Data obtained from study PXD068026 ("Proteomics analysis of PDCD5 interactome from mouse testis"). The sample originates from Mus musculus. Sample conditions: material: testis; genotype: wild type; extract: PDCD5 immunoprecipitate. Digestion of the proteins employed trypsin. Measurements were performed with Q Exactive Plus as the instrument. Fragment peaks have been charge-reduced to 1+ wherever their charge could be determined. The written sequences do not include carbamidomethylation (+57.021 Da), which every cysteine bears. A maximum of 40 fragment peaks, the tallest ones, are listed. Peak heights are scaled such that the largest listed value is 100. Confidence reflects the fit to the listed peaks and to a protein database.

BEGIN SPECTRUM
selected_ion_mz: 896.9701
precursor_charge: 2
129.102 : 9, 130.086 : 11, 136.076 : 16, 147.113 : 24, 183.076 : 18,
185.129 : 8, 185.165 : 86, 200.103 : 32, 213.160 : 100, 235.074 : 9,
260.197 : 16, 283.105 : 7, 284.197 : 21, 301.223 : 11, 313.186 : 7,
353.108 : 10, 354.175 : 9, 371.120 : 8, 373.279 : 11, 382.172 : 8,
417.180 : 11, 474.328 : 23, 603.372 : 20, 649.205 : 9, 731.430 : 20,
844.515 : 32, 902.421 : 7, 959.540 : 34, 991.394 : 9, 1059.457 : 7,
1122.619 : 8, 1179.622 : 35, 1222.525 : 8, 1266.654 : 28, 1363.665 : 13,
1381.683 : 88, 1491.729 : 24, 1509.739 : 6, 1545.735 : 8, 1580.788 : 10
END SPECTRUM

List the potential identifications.
VLAQN(+0.98)SGYDLQETLIK
ID confidence: 0.95

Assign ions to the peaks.
129.10  y1-H2O
130.09  y1-NH3
136.08  immonium Y
147.11  y1
185.13  internal-LA
185.17  a2
200.10  internal-AQ
213.16  b2
260.20  y2
284.20  b3
313.19  internal-LAQ
373.28  y3
474.33  y4
603.37  y5
731.43  y6
844.52  y7
959.54  y8
1179.62  y10
1266.65  y11
1363.67  y12-H2O
1381.68  y12
1491.73  y13-H2O
1509.74  y13
1580.79  y14

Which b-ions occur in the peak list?
b2 and b3.

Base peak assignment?
That peak, m/z 213.160, is b2: the first 2 residues (VL), charge 1+.